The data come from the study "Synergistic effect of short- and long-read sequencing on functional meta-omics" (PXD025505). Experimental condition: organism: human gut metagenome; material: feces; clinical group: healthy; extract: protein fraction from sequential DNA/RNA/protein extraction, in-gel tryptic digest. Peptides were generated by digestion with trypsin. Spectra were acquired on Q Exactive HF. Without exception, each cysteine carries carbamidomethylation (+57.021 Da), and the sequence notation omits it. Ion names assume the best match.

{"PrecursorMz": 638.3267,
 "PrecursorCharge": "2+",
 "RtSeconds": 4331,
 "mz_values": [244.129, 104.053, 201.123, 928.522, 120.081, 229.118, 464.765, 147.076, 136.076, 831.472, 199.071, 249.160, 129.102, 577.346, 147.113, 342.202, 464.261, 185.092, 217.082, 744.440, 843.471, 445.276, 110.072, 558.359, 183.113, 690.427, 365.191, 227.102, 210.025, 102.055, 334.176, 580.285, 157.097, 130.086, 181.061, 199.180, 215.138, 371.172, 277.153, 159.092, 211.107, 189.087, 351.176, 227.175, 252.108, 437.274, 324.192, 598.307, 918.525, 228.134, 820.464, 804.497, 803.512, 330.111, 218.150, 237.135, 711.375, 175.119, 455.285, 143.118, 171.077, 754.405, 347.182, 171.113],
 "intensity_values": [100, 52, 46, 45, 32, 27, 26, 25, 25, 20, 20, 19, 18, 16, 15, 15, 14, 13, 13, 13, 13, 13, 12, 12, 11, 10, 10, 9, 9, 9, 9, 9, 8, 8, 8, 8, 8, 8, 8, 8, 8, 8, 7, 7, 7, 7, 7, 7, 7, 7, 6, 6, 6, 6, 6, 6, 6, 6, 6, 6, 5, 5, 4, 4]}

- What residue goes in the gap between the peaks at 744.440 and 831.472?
  The distance between the peaks is 87.032, which fits the residue mass of serine (S), 87.032.

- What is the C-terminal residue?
  Lysine (K).

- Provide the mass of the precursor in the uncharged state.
  (m/z − 1.00728) × 2 = 1274.639 Da.

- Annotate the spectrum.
    147.113 y_1
  218.150 y_2
  445.276 y_4
  558.359 y_5
  744.440 y_6
  831.472 y_7
  928.522 y_8
  464.765 y_8++
  217.082 b_2
  129.102 y_1-H2O
  130.086 y_1-NH3
  201.123 y_2-NH3
  199.071 b_2-H2O
  330.111 b_3-H2O
  102.055 a_1
  189.087 a_2
  371.172 int(PSW)
  104.053 M immonium
  159.092 W immonium

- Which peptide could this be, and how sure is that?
  ESMPSWINLAK (very strong, 99%)

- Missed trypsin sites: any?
  Zero missed sites.

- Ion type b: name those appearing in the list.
  b2.

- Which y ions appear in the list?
  y1, y2, y4, y5, y6, y7 and y8.

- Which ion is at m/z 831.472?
  m/z 831.472: y_7, the last 7 residues (SWINLAK), charge 1+.